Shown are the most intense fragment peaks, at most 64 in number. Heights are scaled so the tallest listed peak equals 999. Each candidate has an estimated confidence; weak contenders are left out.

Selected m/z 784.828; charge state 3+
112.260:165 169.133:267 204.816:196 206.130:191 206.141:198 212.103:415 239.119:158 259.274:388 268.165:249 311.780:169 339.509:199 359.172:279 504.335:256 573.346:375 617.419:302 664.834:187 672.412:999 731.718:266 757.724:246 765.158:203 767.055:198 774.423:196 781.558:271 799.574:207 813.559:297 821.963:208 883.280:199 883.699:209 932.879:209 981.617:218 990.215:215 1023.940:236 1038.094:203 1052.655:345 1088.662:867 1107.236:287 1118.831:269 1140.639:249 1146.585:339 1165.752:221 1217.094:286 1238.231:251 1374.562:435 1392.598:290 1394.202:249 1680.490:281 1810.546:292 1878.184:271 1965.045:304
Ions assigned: 504.335 y2, 617.419 y3, 1088.662 y7, 573.346 b3, 672.412 b4, 981.617 b7, 1052.655 b8, 1165.752 b9, 268.165 PVA internal, 359.172 PNF internal
Proposed peptide: [TMT6plex]-ITEVLPVALVPNFILQK[TMT6plex] (high)
PTMs: a TMT 6/10/11-plex tag on the N-terminus and a TMT 6/10/11-plex tag on K17
Chemical formula: C107[13C]8H192N22[15N]2O27
Explained intensity: 30%
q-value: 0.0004
Protein match: Histone deacetylase 11 (MGAL_10B059954, A0A8B6DMI9)
Residues: 135-151
Organism: Mytilus galloprovincialis
Measured neutral mass: 2351.462 Da

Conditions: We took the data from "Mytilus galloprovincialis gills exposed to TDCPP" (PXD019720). The sample comes from Mytilus galloprovincialis. Recorded for this sample: run type: fraction series; material: gills; mixed conditions: control, solvent control (acetone) and TDCPP 10 µg/L at 7 and 28 days; extract: high pH reversed-phase peptide fraction; fraction: fraction 8. Proteolytic enzyme: trypsin. The data come from LTQ Orbitrap Elite.